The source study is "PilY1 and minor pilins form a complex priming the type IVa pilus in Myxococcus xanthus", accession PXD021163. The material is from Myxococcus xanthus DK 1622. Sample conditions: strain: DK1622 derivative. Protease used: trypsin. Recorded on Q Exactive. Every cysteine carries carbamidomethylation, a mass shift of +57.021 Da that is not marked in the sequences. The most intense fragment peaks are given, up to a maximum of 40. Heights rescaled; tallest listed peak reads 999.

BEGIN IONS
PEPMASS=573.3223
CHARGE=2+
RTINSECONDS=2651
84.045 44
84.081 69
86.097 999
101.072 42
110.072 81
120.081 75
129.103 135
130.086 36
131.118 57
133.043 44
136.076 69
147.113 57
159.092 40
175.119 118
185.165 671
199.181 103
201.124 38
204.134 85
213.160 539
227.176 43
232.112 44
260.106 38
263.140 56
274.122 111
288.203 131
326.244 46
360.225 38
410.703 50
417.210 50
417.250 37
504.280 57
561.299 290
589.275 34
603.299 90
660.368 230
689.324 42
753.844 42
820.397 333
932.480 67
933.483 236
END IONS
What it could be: {"VLICVGSGGVGK": "confident, 99%"}
Modifications: only the fixed ones
Share of listed intensity explained: 80%
From protein: arsenite-transporting ATPase (agmR, Q1D068)
Position in protein: 15-26
Species: Myxococcus xanthus
Measured neutral mass: 1144.630 Da
Residues whose order the peaks leave open: V1-L2, G9-V10
Fragment ions:
y1	147.113
y2	204.134
y4	360.225
y5	417.250
y6	504.280
y7	561.299
y8	660.368
y9	820.397
y9++	410.703
y10	933.483
b2	213.160
b3	326.244
y1-H2O	129.103
y1-NH3	130.086
a2	185.165
internal LI-CO	199.181
internal LI	227.176
internal CV-CO	232.112
internal CV	260.106
internal IC	274.122
immonium K-NH3	84.081
immonium L/I	86.097
immonium C(cam)	133.043